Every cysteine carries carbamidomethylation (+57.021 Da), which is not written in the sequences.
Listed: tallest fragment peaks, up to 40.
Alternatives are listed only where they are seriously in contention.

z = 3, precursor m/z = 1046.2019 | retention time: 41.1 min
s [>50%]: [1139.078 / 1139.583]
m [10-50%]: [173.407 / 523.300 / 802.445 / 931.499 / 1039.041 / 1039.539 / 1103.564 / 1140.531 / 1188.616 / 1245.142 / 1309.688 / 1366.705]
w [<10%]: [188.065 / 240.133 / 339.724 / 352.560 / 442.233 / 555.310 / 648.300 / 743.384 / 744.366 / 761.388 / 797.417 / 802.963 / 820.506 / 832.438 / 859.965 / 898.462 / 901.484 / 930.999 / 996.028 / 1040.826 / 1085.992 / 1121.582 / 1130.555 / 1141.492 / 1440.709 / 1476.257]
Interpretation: VSAFNELVAESEAADQRGEALEIAIPPGPR, 90%
Mods: none
Theoretical neutral mass: 3135.5837 Da
Explained intensity: 73%
Bond coverage: 12 of 29
Source protein: Energy-dependent translational throttle protein EttA (ettA, A0A0D8FU70)
Organism: Ferrimicrobium acidiphilum
Observed mass: 3135.584 Da
Peak assignments:
b_3-H2O+ 240.133
y_5+ 523.300
b_6+ 648.300
b_7-H2O+ 743.384
b_7-NH3+ 744.366
b_7+ 761.388
y_15++ 802.445
y_8+ 820.506
y_16++ 859.965
y_18++ 930.999
b_9+ 931.499
y_20++ 1039.041
y_20++ 13C 1039.539
y_21++ 1103.564
y_22++ 1139.078
y_22++ 13C 1139.583
y_23++ 1188.616
y_24++ 1245.142
y_25++ 1309.688
y_26++ 1366.705

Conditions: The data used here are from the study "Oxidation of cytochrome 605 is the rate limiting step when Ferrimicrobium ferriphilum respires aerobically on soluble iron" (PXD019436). Sample source (organism): Ferrimicrobium acidiphilum DSM 19497. Conditions of this sample: strain: DSM 19497; material: cells. The digest was prepared with trypsin. The peptide ions were fragmented by HCD; the mass spectrometer was Orbitrap Fusion.